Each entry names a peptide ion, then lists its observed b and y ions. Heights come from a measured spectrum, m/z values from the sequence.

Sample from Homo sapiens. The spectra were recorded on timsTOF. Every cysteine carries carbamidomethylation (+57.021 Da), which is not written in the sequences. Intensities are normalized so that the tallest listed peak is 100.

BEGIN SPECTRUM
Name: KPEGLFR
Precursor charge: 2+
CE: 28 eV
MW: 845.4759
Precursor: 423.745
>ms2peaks
412.219,25 <b4>
435.271,27 <y3>
492.293,36 <y4>
621.336,27 <y5>
718.388,100 <y6>
END SPECTRUM

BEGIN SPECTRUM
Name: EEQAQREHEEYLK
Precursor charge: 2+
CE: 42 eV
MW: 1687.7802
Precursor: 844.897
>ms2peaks
423.260,100 <y3>
552.303,74 <y4>
742.348,81 <b6>
818.404,74 <y6>
871.390,45 <b7>
1137.492,71 <b9>
END SPECTRUM

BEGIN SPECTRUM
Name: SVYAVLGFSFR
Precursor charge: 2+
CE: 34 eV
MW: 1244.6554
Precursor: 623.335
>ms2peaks
421.208,100 <b4>
613.309,32 <y5>
726.393,41 <y6>
825.462,46 <y7>
896.499,65 <y8>
1059.562,24 <y9>
END SPECTRUM

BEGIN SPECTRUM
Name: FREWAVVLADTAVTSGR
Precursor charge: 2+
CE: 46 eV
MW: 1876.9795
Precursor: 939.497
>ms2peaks
590.326,99 <y6>
619.299,73 <b4>
690.336,85 <b5>
691.373,53 <y7>
789.404,80 <b6>
877.437,100 <y9>
990.521,49 <y10>
1187.621,58 <b10>
END SPECTRUM

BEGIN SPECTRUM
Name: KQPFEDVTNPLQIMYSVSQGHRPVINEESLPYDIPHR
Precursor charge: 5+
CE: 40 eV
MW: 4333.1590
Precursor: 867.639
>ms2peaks
409.231,60 <y3>
449.233,69 <y7++>
501.282,61 <b4>
522.315,88 <y4>
630.325,26 <b5>
699.357,100 <b12++>
755.899,72 <b13++>
800.405,9 <y6>
844.420,55 <b7>
897.458,75 <y7>
945.468,54 <b8>
1036.537,42 <y17++>
1059.510,65 <b9>
1172.593,40 <y20++>
1412.695,44 <y24++>
1533.267,61 <y26++>
END SPECTRUM

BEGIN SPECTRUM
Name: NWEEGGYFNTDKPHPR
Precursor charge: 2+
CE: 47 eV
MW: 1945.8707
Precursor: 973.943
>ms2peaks
506.283,39 <y4>
634.378,77 <y5>
749.405,100 <y6>
836.321,51 <b7>
850.453,23 <y7>
964.496,43 <y8>
END SPECTRUM

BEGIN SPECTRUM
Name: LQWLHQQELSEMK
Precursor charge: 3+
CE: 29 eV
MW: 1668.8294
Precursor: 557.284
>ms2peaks
278.153,100 <y2>
565.269,63 <y9++>
607.312,81 <y5>
621.811,95 <y10++>
678.372,48 <b5>
714.851,68 <y11++>
736.355,45 <y6>
778.880,28 <y12++>
864.413,8 <y7>
992.472,35 <y8>
END SPECTRUM

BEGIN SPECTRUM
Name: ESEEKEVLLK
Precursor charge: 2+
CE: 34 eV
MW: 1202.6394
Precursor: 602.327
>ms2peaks
346.124,74 <b3>
472.349,46 <y4>
475.167,38 <b4>
601.392,51 <y5>
603.262,100 <b5>
729.487,13 <y6>
732.305,92 <b6>
831.373,52 <b7>
858.529,61 <y7>
944.457,67 <b8>
987.572,63 <y8>
1057.541,32 <b9>
END SPECTRUM

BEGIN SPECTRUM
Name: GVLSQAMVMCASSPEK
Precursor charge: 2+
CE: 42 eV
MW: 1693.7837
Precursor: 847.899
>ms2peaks
270.181,53 <b3>
276.155,22 <y2>
357.213,39 <b4>
373.208,100 <y3>
460.240,45 <y4>
485.272,49 <b5>
547.272,51 <y5>
556.309,44 <b6>
618.309,28 <y6>
687.349,47 <b7>
778.340,97 <y7>
786.418,52 <b8>
909.380,86 <y8>
917.458,26 <b9>
1008.449,74 <y9>
1139.489,57 <y10>
1210.526,28 <y11>
1338.585,24 <y12>
END SPECTRUM

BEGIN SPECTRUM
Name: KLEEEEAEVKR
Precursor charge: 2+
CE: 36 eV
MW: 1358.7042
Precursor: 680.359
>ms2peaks
402.282,28 <y3>
531.325,100 <y4>
602.362,31 <y5>
629.314,12 <b5>
731.405,48 <y6>
860.447,13 <y7>
989.490,70 <y8>
1057.505,45 <b9>
1118.532,64 <y9>
1231.616,47 <y10>
END SPECTRUM